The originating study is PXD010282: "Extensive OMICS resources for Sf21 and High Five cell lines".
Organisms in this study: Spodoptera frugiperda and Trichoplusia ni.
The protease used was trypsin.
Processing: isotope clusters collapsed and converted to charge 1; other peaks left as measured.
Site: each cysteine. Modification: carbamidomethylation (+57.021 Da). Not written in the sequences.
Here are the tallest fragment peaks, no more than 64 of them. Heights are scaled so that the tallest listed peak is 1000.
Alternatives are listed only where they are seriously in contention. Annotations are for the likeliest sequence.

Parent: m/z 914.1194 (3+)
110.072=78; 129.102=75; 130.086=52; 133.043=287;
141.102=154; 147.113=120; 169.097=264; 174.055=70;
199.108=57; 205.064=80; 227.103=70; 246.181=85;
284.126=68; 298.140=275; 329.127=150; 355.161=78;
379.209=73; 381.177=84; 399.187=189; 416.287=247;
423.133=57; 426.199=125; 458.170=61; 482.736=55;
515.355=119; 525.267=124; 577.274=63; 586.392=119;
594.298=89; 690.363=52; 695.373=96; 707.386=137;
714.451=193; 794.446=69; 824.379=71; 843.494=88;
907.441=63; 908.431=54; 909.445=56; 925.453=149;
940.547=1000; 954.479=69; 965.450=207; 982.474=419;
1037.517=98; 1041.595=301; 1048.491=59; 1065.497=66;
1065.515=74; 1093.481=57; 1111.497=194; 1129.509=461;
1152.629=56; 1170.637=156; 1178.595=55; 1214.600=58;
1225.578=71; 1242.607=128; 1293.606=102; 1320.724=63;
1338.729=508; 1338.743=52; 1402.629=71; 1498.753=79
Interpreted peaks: y1 = 147.11, y2 = 246.18, y4 = 416.29, y5 = 515.36, y6 = 586.39, y8 = 714.45, y9 = 843.49, y10 = 940.55, y11 = 1041.60, y12 = 1170.64, y14 = 1338.73, y15 = 1498.75, b3 = 379.21, b5 = 594.30, b6 = 707.39, b7 = 925.45, b8 = 982.47, b9 = 1129.51, b11 = 1402.63, y1-H2O = 129.10, y1-NH3 = 130.09, y12-H2O = 1152.63, y14-H2O = 1320.72, y20-NH3^2 = 1065.52, b5-NH3 = 577.27, b6-NH3 = 690.36, b7-H2O = 907.44, b8-NH3 = 965.45, b8-H2O^2 = 482.74, b9-H2O = 1111.50, b10-CH4SO = 1178.60, b10-NH3 = 1225.58, a8 = 954.48, int(PA-CO) = 141.10, int(PA) = 169.10, int(TP) = 199.11, int(GM[Oxidation]) = 205.06, int(PE) = 227.10, int(PEG) = 284.13, int(PAE) = 298.14, int(CPA) = 329.13, int(PEGA) = 355.16, int(PAET) = 399.19, int(W[Dioxidation]GM[Oxidation]) = 423.13, int(PEGAA) = 426.20, int(CPAE) = 458.17, int(PEGAAV) = 525.27, imm(H) = 110.07, imm(C(cam)) = 133.04
Match: QLHNTLW[Dioxidation]GM[Oxidation]ICPAETPEGAAVGLVK
Confidence: fairly high, 90%
Next best: none
Formula: C119H190N32O38S2 | Theoretical neutral mass: 2739.3360 Da | Matched intensity: 87% | Backbone bonds with an ion: 18 of 24 | Stretches of unproven order: Q1-H3, N4-T5, P12-A13, G18-A19, G22-L23